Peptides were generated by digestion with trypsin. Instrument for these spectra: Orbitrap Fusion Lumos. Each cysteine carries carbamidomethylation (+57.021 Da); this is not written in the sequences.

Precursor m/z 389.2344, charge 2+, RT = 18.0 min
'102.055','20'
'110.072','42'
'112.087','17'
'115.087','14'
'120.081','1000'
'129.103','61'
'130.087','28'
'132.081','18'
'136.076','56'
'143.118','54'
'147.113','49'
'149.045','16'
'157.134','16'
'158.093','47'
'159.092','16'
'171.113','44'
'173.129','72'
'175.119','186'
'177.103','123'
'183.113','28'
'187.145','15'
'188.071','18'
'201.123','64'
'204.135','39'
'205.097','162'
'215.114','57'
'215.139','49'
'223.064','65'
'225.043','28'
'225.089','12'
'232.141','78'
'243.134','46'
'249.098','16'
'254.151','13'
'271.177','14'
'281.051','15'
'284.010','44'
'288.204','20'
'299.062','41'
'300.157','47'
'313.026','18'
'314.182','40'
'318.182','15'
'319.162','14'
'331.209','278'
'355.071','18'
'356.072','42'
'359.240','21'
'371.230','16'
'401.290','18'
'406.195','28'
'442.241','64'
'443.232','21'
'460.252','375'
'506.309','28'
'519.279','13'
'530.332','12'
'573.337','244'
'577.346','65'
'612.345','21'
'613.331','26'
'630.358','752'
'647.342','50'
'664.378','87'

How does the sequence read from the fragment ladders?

The precursor ion (m/z 389.2344, charge 2+) has a neutral mass of 776.454 Da.

y series read C-terminus first; origin at water plus a proton (19.018):
y1 175.119: +156.101 = R
y3 359.240: +184.121 = a gap, perhaps A + L/I
y4 506.309: +147.069 = F
y5 577.346: +71.037 = A
y6 664.378: +87.032 = S
Last y ion to whole peptide (MH+): 113.08 = L/I

From these steps alone: LSAF[184.121]R. Any L could be I.

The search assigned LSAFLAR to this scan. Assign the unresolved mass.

- LA: calculated 184.121, observed 184.121
The whole peptide comes to 776.454 Da, against 776.454 measured.

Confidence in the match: very likely
Peak assignments: 175.119 -> y1+, 359.240 -> y3+, 506.309 -> y4+, 577.346 -> y5+, 664.378 -> y6+, 201.123 -> b2+, 158.093 -> y1-NH3+, 183.113 -> b2-H2O+, 254.151 -> b3-H2O+, 173.129 -> a2+, 112.087 -> imm. R-NH3, 120.081 -> imm. F
Further peaks fit a co-eluting peptide: FGLEVGR, 2+, precursor 389.22. Ions: 205.097 -> b2+, 232.141 -> y2+, 318.182 -> b3+, 331.209 -> y3+, 460.252 -> y4+, 573.337 -> y5+, 630.358 -> y6+